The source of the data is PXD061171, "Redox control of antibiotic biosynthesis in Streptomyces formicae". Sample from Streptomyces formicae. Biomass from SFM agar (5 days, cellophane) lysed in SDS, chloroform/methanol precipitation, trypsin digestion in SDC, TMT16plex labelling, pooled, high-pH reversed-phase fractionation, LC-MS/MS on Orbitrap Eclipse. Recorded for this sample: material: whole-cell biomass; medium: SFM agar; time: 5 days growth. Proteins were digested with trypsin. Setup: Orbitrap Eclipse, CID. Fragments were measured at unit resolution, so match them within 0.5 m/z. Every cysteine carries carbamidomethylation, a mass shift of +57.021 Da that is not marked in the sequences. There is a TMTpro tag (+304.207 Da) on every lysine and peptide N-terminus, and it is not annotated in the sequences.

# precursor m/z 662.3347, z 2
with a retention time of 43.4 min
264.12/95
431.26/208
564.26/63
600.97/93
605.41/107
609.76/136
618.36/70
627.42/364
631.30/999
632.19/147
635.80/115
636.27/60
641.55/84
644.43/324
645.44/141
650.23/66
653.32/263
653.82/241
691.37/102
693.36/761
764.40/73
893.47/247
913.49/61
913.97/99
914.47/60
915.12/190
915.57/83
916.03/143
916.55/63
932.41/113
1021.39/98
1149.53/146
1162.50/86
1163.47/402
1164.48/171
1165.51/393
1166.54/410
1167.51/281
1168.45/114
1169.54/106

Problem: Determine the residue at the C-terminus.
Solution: It is arginine (R).

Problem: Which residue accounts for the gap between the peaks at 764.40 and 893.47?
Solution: They sit 129.07 apart, and that matches glutamate (E) (residue mass 129.04).

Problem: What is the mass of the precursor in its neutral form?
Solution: Computed: 1322.655 Da. Method: (m/z − 1.00728) × 2.

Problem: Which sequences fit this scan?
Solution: SWDAEQQR (prob. 99%)

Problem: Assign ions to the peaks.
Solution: {"631.30": "y(5)", "693.36": "b(3)", "653.32": "precursor-H2O²⁺", "893.47": "b(5)", "431.26": "y(3)", "632.19": "y(5) isotope", "1149.53": "b(7)", "932.41": "y(7)", "1021.39": "b(6)", "764.40": "b(4)"}